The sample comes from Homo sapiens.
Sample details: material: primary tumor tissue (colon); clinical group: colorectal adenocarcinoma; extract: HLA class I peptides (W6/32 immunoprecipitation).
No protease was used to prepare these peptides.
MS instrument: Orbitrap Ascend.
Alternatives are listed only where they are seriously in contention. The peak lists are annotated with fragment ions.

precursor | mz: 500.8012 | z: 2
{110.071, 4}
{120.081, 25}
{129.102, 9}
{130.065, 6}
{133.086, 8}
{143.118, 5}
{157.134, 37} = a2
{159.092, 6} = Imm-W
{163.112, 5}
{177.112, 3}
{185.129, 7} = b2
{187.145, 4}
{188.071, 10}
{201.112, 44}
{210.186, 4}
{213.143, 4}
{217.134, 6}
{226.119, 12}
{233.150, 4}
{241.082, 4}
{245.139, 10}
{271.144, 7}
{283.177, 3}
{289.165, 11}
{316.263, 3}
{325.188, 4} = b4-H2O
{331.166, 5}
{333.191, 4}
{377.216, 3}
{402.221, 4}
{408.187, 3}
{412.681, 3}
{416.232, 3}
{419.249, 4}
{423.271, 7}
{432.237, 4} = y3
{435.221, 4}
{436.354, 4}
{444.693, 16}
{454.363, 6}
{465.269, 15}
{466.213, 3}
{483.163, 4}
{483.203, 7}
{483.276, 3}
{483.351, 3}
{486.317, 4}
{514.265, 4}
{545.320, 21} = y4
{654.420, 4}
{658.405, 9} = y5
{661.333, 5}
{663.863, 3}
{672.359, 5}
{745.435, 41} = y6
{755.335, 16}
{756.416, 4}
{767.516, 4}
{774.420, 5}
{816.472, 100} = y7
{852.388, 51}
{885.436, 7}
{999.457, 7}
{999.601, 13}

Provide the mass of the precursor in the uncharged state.
By the relation M = (m/z − 1.00728) × 2, M is 999.588 Da.

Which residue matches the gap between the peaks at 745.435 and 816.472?
Difference 71.037, in line with alanine (A) (residue mass 71.037).

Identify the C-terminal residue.
W, tryptophan.

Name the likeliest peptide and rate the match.
AIASILRAW, 99%